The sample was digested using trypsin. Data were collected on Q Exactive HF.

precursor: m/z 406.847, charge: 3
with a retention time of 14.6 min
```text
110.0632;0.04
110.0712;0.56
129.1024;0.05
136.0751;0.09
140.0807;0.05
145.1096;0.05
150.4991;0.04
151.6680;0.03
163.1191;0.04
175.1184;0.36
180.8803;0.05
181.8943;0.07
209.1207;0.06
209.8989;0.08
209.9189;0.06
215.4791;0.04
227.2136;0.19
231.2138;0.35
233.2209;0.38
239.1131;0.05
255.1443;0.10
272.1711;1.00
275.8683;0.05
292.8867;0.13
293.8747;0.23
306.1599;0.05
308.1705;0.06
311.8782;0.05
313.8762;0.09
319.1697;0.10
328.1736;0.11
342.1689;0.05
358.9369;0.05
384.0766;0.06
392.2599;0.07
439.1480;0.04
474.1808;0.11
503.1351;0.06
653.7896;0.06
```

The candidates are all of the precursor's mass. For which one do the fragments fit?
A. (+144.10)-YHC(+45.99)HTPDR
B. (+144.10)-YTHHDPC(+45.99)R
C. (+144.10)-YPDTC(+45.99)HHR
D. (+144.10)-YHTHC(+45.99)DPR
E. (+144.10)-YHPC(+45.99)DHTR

The peptide is (+144.10)-YHTHC(+45.99)DPR (D).

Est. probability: 95%
What each peak is: 175.1184 y(1), 272.1711 y(2), 308.1705 b(1), 342.1689 b(4)++, 474.1808 b(6)++, 255.1443 y(2)-NH3, 239.1131 int. HT, 503.1351 int. THC(+45.99)D, 110.0712 immonium H, 136.0751 immonium Y, 145.1096 intact tag